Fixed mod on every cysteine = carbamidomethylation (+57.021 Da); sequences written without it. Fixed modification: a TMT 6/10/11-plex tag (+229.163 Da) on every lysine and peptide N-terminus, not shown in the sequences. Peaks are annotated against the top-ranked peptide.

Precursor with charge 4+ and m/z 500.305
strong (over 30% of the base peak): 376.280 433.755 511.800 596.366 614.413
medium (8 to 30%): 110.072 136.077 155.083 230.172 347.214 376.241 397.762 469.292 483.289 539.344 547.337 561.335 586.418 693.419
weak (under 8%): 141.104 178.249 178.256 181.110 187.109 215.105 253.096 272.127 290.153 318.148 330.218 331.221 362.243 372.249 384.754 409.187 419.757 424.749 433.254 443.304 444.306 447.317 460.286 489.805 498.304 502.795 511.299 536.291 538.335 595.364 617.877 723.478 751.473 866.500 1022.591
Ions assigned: y1 +K (376.280) | y2 +Y (539.344) | y3 +G (596.366) | y4 +P (693.419) | y4++ (347.214) | b1 +T (331.221) | b2 +L (444.306) | b4 +GL (614.413) | b5 +H (751.473) | b5++ (376.241) | b6 +D (866.500) | b6++ (433.755) | b7++ +V (483.289) | b8 +G (1022.591) | b8++ (511.800) | b9++ +V (561.335) | b10++ +L (617.877) | b6-H2O++ (424.749) | b8-H2O++ (502.795) | a4 (586.418) | a5 (723.478) | PG internal (155.083) | DV-CO internal (187.109) | DV internal (215.105) | HD internal (253.096) | DVG internal (272.127) | PGY internal (318.148) | HDVG internal (409.187) | immonium H (110.072) | immonium Y (136.077) | cleaved tag (230.172)
Shortlist:
1. TLGLHDVGVLAPGYK (99%)
PTMs: only the fixed ones | Calculated monoisotopic mass: 1997.1715 Da | Source protein: 5-methylthioadenosine/S-adenosylhomocysteine deaminase (mtaD, B8FRL9) | Residues: 346-360 | Species: Desulfitobacterium hafniense | Order not shown by the fragments: G3-L4

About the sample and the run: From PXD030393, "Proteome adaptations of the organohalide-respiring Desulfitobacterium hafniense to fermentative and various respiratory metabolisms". Derived from Desulfitobacterium hafniense DCB-2. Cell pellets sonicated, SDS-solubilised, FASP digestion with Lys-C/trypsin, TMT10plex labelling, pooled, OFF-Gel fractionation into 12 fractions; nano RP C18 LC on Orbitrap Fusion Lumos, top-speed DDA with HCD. The sample: strain: DCB-2; material: cells; extract: OFF-Gel peptide fraction; fraction: 09. The proteins were cleaved with trypsin. Peptides were fragmented with HCD and the spectra were recorded on Orbitrap Fusion Lumos.